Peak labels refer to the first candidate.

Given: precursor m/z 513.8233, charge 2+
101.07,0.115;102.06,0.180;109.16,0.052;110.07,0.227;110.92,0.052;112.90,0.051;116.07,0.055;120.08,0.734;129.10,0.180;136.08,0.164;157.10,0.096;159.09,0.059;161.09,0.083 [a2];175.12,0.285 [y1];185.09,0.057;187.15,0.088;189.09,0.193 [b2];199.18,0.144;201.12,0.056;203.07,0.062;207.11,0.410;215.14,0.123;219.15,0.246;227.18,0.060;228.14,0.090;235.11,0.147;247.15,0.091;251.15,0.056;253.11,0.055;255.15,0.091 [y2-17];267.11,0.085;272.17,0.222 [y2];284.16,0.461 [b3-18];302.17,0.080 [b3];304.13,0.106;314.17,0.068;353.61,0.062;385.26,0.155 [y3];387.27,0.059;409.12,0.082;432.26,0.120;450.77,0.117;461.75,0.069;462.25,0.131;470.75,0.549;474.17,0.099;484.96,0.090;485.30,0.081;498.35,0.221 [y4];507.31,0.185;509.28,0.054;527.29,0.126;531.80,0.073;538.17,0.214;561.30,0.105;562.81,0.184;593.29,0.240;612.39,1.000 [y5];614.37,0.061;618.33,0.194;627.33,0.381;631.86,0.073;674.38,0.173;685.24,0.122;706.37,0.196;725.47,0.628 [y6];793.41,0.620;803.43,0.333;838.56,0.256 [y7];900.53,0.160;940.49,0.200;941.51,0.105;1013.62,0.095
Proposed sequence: STLINLIPR
Probability: 99%
Modified residues: none | Mass error: +8.5 ppm | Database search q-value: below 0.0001 | Protein: ABC transporter (DEACI_0863, A0A8S0WWD9) | Residues: 539-547 | Order taken from the database: S1-T2
Further peaks fit a co-eluting peptide: M[Oxidation]NM[Oxidation]EFIEAIHELEKER, charge 4, m/z 513.50; its peaks: b3 = 409.12, y3 = 432.26, b4 = 538.17, y4 = 561.30, y5 = 674.38, b5 = 685.24, y6 = 803.43, y7 = 940.49

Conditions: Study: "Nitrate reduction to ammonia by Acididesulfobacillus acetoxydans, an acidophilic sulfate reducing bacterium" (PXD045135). Sample species: Acididesulfobacillus acetoxydans. Cells sonicated, proteins reduced, alkylated, captured by protein aggregation capture, trypsin digested, C8 cleanup; nanoLC EASY-nLC1000 C18 50 min gradient, Orbitrap Exploris 480 DDA, MaxQuant LFQ. The sample: strain: DSM 29876; material: cells; medium: anoxic basal medium with glycerol and yeast extract; time: mid-exponential phase; treatment: nitrate as electron acceptor (20 mM nitrate). Digestion of the proteins employed trypsin. Fragmentation: HCD; instrument: Orbitrap Exploris 480.